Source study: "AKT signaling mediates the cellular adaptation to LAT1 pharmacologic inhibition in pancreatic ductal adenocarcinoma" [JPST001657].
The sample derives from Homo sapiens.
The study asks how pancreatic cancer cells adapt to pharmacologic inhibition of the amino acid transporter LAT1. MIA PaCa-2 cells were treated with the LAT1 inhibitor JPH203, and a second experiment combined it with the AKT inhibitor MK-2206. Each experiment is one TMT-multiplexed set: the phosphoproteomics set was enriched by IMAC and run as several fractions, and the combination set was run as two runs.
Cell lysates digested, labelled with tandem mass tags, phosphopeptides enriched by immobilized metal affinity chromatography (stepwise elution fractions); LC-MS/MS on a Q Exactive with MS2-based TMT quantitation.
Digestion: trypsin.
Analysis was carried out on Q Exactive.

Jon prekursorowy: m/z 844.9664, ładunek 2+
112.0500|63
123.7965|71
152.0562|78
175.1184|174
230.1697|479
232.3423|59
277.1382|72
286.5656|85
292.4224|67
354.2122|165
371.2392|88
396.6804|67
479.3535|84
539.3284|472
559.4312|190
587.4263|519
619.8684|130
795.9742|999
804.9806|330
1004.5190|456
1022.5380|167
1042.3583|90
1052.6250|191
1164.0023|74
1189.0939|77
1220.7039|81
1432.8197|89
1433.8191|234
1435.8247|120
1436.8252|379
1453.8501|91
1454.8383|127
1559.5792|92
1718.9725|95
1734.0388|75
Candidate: [+229.1629]-K[+229.1629]PNAGGS[+79.9663]PAPVR
Posterior probability: 0.90
Close rivals: none
Mods: a TMT 6/10/11-plex tag on the N-terminus, a TMT 6/10/11-plex tag on K1 and phosphorylation on S7; Elemental formula: C65[13C]8H124N19[15N]2O22P; Theoretical neutral mass: 1687.9177 Da; Bonds covered: 4 of 11; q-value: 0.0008; Protein match: MAP7 domain-containing protein 1 (MAP7D1, Q3KQU3); Residues: 393-404; Order taken from the database: P2-S7, P8-A9, P10-V11
Ions assigned: 175.1184 -> y1; 230.1697 -> intact tag; 354.2122 -> y3-NH3; 371.2392 -> y3; 539.3284 -> y5; 559.4312 -> a1; 587.4263 -> b1; 795.9742 -> p-H3PO4²⁺; 1004.5190 -> y11-H3PO4; 1052.6250 -> b7-H3PO4; 1220.7039 -> b9-H3PO4